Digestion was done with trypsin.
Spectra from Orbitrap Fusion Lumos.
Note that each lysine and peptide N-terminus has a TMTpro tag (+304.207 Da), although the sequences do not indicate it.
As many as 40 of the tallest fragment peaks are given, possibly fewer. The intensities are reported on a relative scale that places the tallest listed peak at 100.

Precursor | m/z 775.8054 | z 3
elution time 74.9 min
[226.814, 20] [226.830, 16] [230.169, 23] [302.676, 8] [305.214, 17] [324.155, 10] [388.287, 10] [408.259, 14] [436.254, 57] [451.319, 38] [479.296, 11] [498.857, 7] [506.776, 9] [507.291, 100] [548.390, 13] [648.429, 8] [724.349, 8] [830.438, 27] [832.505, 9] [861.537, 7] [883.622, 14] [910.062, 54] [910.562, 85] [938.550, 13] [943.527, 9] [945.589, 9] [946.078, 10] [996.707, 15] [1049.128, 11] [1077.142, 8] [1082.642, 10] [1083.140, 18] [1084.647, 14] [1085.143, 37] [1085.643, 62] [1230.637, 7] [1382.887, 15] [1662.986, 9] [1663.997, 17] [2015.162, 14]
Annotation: y_1 +K (451.32), y_2 +K (883.62), y_3 +L (996.71), y_3^2 (498.86), y_4^2 +V (548.39), y_6^2 +AE (648.43), y_7 +S (1382.89), y_10^2 +PQ[Deamidated]I (861.54), y_11^2 +P (910.06), y_12^2 +A (945.59), b_1 +M (436.25), b_2 +A (507.29), b_5 +PPQ[Deamidated] (830.44), b_6 +I (943.53), b_9 +SAE (1230.64), a_1 (408.26), a_2 (479.30), internal PPQ[Deamidated] (324.16), intact tag (305.21), y_11^2 iso1 (910.56)
Proposed peptides:
#1 MAPPQ[Deamidated]ISAEVLKK: 0.95
Intensity explained: 61%
Cleavages seen: 10 of 12
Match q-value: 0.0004
Observed mass: 2324.394 Da